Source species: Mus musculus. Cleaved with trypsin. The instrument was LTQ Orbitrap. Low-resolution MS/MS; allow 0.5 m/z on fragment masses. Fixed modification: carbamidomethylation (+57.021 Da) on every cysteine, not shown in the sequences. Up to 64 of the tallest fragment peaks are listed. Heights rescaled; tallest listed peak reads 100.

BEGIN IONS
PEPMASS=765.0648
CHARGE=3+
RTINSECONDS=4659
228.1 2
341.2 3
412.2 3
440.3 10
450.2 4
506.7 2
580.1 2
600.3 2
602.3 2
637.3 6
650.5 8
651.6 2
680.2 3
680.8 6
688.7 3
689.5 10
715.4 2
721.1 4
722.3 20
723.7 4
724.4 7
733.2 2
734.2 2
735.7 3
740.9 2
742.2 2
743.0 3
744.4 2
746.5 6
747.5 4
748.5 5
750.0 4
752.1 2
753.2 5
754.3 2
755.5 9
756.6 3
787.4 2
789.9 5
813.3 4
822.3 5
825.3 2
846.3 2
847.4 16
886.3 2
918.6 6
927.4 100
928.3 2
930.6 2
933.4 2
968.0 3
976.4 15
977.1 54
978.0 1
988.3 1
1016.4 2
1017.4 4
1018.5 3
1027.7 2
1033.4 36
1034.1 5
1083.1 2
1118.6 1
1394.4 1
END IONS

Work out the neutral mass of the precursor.
The calculation (m/z − 1.00728) × 3 returns 2292.173 Da.

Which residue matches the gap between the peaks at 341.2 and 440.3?
They sit 99.1 apart, and that matches valine (V) (residue mass 99.1).

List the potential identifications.
GAVLVCDMSSNFLSR[+6.0201]PVDVSK[+6.0201]
Confidence: 0.99

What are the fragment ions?
650.5,y6
637.3,y11^2
680.8,y12^2
724.4,y13^2
789.9,y14^2
847.4,y15^2
927.4,y16^2
977.1,y17^2
1033.4,y18^2
1083.1,y19^2
722.3,y19^3
341.2,b4
440.3,b5
715.4,b7
846.3,b8
822.3,b15^2
1027.7,b19^2
412.2,a5
651.6,y6 iso1

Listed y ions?
y6, y11, y12, y13, y14, y15, y16, y17, y18 and y19.

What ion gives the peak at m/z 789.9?
m/z 789.9 is assigned as y14^2, that is, the last 14 residues (MSSNFLSRPVDVSK), charge 2+.